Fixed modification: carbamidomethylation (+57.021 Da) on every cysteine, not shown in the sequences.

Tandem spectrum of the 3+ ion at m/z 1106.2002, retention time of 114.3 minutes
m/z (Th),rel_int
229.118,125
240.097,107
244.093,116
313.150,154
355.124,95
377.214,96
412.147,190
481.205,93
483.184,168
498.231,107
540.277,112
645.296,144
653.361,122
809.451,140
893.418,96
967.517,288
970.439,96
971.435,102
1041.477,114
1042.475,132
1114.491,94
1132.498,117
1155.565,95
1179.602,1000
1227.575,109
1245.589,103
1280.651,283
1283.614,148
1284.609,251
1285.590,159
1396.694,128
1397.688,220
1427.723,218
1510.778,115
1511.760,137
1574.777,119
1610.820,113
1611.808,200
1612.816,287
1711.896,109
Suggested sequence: DLATGTTLDDEIPNTGGAFFTPDGTGVLYTTR 90%
Molecular formula: C145H222N36O53 | Theoretical neutral mass: 3315.5783 Da | Precursor mass error: +0.1 ppm
Annotated peaks:
- 1179.602: y11
- 967.517: y9
- 1280.651: y12
- 1427.723: y13
- 313.150: internal PNT
- 809.451: y7
- 229.118: b2
- 653.361: y5
- 1574.777: y14
- 1132.498: b11
- 540.277: y4
- 1227.575: b12-H2O
- 498.231: internal PNTGGA
- 1245.589: b12
- 377.214: y3
- 1114.491: b11-H2O

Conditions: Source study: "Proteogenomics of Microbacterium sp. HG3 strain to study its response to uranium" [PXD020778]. The sample was taken from Microbacterium sp. Recorded for this sample: strain: HG3. Cleaved with trypsin. The instrument used was Q Exactive HF.